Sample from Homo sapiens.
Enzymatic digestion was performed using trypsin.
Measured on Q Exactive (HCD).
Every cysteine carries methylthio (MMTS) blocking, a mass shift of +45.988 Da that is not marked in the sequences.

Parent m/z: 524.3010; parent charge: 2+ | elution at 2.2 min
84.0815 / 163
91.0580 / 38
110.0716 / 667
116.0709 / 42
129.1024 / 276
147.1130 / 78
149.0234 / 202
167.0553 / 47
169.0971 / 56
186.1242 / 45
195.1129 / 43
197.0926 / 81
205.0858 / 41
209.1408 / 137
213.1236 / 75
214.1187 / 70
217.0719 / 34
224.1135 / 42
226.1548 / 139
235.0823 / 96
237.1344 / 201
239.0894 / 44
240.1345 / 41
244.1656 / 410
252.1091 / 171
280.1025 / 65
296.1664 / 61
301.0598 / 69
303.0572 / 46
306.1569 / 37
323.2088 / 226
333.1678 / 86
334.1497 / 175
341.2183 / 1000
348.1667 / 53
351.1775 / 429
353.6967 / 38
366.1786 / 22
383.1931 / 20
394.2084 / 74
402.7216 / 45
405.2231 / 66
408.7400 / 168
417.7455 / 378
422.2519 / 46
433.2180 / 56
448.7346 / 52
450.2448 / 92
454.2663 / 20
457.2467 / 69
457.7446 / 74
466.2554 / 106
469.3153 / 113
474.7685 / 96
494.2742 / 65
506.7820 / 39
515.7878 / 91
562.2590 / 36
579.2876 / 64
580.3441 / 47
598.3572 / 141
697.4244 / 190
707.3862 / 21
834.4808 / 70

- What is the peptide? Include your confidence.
  VNHVEKPPK
ID confidence: 99%
Other contenders: none close

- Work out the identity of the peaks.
  immonium K-NH3 (84.0815), immonium H (110.0716), y1-H2O (129.1024), y1 (147.1130), a2 (186.1242), internal PP (195.1129), b2-NH3 (197.0926), internal HV-CO (209.1408), b2 (214.1187), internal NH-CO (224.1135), y2-H2O (226.1548), internal HV (237.1344), y2 (244.1656), internal NH (252.1091), y3-H2O (323.2088), b3-H2O (333.1678), b3-NH3 (334.1497), y3 (341.2183), internal HVE-H2O (348.1667), b3 (351.1775), internal HVE (366.1786), b7-NH3++ (394.2084), b7++ (402.7216), y7-H2O++ (408.7400), y7++ (417.7455), a4 (422.2519), b4-NH3 (433.2180), b4 (450.2448), internal VEKP (454.2663), y8-NH3++ (466.2554), y4 (469.3153), y8++ (474.7685), internal HVEK (494.2742), p-NH3++ (515.7878), b5-NH3 (562.2590), b5 (579.2876), y5-H2O (580.3441), y5 (598.3572), y6 (697.4244), b6 (707.3862), y7 (834.4808)

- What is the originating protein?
  Microtubule-associated protein 1B (MAP1B, P46821), residues 571 to 579.